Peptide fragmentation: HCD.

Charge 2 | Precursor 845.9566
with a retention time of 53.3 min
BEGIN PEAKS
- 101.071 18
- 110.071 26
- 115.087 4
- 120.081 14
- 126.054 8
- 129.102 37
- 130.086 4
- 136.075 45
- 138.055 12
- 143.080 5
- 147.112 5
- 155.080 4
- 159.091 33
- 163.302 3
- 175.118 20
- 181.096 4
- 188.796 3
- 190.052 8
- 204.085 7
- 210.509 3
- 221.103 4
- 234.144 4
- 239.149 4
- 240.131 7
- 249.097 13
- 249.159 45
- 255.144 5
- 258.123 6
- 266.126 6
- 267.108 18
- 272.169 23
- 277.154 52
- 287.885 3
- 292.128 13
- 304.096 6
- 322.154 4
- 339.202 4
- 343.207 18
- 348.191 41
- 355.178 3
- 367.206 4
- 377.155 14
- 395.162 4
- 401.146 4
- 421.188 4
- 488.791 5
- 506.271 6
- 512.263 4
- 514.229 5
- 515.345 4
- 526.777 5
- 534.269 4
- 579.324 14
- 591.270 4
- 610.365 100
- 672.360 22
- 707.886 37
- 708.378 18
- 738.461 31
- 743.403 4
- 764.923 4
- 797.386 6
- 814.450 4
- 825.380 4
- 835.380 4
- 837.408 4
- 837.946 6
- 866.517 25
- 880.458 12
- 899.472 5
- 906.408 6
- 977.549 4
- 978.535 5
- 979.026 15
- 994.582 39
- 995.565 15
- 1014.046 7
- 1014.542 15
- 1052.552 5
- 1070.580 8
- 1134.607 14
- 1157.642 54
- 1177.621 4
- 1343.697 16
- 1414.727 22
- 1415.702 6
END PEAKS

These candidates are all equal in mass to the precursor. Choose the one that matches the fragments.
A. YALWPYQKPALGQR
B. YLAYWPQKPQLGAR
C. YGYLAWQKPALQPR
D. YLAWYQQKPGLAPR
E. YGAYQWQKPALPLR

Best fit: D
b and y ions that find a matching peak: 7 for A, 7 for B, 2 for C, 16 for D and 2 for E.

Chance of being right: 99%
What each peak is: immonium Q 101.071 | immonium Y 136.075 | internal PG 155.080 | immonium W 159.091 | y1 175.118 | a2 249.159 | y2-NH3 255.144 | internal AW 258.123 | y2 272.169 | b2 277.154 | internal YQ 292.128 | internal PGLA 339.202 | y3 343.207 | b3 348.191 | internal AWY 421.188 | a4 506.271 | b4 534.269 | y10++ 579.324 | y6 610.365 | y11++ 672.360 | y12++ 707.886 | y7 738.461 | b6 825.380 | y8 866.517 | y9-NH3 977.549 | y9 994.582 | y10 1157.642 | y11 1343.697